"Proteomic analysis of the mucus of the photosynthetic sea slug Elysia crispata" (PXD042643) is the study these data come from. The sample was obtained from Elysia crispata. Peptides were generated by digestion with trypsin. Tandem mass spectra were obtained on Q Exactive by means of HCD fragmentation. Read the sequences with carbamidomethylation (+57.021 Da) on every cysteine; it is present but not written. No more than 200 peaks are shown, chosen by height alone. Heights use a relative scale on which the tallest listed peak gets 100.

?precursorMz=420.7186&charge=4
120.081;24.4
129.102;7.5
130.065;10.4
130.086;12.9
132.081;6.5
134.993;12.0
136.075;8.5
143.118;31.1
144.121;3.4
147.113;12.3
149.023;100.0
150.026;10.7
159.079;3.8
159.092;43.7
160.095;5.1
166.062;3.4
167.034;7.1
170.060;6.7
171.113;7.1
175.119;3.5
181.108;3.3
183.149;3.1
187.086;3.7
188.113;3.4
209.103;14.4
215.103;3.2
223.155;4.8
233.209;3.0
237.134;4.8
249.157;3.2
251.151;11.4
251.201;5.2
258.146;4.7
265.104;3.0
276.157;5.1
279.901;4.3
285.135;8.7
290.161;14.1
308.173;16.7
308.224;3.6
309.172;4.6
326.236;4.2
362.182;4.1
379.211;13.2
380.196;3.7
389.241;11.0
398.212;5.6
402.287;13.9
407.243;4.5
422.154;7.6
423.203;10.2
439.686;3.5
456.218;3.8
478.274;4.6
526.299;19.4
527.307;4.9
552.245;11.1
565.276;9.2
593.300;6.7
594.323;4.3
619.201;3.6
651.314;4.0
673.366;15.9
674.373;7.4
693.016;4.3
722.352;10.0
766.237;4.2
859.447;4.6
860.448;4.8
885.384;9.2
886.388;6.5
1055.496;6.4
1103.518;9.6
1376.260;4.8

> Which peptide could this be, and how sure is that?
VAVHAVDEWFHLEK, almost certain, 98%

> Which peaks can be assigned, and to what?
immonium F (120.081), y1-18 (129.102), y1-17 (130.086), a2 (143.118), a2 M+1 (144.121), y1 (147.113), immonium W (159.092), immonium W M+1 (160.095), b2 (171.113), y2-18 (258.146), y2 (276.157), internal AVH (308.173), internal HLE-18 (362.182), internal AVHA (379.211), internal HLE (380.196), y3 (389.241), b4 (407.243), internal HAVD (423.203), b5 (478.274), y4 (526.299), y4 M+1 (527.307), y5 (673.366), y5 M+1 (674.373), y6 (859.447), y6 M+1 (860.448), y8 (1103.518)

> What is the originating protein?
KY-like immunoglobulin-like domain-containing protein (RRG08_062573, A0AAE1ALX9), residues 172 to 185.